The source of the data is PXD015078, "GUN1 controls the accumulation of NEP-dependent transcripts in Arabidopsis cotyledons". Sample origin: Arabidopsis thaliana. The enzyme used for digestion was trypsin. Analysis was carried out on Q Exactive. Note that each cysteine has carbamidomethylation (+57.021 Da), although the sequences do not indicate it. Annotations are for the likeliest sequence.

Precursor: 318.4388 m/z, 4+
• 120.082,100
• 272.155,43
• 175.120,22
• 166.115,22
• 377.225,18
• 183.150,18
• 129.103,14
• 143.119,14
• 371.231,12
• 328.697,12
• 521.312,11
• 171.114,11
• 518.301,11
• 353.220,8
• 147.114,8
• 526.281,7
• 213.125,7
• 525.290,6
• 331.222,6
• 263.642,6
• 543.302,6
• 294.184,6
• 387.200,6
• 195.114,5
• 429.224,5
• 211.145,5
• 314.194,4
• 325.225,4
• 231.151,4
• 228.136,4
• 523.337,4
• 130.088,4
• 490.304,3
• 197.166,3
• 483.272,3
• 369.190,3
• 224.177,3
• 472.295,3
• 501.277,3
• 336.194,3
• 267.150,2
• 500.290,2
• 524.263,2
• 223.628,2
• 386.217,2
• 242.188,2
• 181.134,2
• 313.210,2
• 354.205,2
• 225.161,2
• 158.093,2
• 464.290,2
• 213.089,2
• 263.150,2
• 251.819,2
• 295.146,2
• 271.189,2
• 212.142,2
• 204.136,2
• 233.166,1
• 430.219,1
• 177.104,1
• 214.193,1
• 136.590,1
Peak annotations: 175.120 = y1, 331.222 = y2, 166.115 = y2++, 223.628 = y3++, 543.302 = y4, 272.155 = y4++, 328.697 = y5++, 377.225 = y6++, 251.819 = y6+++, 242.188 = b2, 371.231 = b3, 518.301 = b4, 158.093 = y1-NH3, 313.210 = y2-H2O, 314.194 = y2-NH3, 429.224 = y3-NH3, 525.290 = y4-H2O, 526.281 = y4-NH3, 263.150 = y4-H2O++, 263.642 = y4-NH3++, 224.177 = b2-H2O, 225.161 = b2-NH3, 353.220 = b3-H2O, 354.205 = b3-NH3, 500.290 = b4-H2O, 501.277 = b4-NH3, 214.193 = a2, 490.304 = a4, 183.150 = internal PL-CO, 211.145 = internal PL, 213.089 = internal PD, 369.190 = internal PDR, 120.082 = immonium F
Proposed sequence: KIEFPLPDRR
Conf.: firm
Runners-up: none found
Elemental formula: C58H95N17O15
Error: +5.3 ppm
Intensity explained: 72%
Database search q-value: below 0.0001
Precursor neutral mass: 1269.726 Da
Order taken from the database: K1-I2